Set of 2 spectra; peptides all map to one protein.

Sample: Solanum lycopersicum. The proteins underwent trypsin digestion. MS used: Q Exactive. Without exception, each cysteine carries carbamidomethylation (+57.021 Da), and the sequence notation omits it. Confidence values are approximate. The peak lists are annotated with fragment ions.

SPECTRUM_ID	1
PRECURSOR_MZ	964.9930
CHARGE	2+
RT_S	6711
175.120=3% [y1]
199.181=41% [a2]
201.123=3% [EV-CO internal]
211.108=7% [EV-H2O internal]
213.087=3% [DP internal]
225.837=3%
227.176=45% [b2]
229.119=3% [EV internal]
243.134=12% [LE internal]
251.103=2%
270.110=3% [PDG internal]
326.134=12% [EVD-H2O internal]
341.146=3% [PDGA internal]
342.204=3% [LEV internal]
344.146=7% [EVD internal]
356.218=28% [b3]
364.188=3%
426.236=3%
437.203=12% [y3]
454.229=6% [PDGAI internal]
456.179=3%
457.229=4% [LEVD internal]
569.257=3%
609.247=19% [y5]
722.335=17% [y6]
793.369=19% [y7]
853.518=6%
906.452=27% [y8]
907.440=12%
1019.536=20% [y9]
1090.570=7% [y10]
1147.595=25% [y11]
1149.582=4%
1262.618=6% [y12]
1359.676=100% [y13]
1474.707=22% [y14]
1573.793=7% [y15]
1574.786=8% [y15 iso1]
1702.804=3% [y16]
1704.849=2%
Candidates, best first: {"LLEVDPDGAILAIGDMMR": 0.99}

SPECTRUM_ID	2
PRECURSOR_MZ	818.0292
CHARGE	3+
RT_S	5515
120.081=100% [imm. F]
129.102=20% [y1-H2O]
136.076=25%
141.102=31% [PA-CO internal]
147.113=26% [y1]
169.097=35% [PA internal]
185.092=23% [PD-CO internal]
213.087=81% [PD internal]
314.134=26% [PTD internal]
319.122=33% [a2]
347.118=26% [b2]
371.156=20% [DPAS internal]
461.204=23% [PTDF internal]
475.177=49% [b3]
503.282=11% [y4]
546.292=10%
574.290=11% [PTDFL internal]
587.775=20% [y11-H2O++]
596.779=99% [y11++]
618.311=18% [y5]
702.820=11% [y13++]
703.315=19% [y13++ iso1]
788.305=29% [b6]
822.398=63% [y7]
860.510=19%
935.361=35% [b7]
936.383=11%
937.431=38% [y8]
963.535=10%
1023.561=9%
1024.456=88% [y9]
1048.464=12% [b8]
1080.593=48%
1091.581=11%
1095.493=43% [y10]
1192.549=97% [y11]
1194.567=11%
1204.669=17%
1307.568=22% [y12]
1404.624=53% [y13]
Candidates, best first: {"CWQPTDFLPDPASDGFDEQVK": 0.99}

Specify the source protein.
Acyl-[acyl-carrier-protein] desaturase (LOC101250561, A0A3Q7IQC4).

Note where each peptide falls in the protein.
CWQPTDFLPDPASDGFDEQVK (91-111), LLEVDPDGAILAIGDMMR (273-290).

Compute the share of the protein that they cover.
Coverage by residue: 39 of 393 (10%).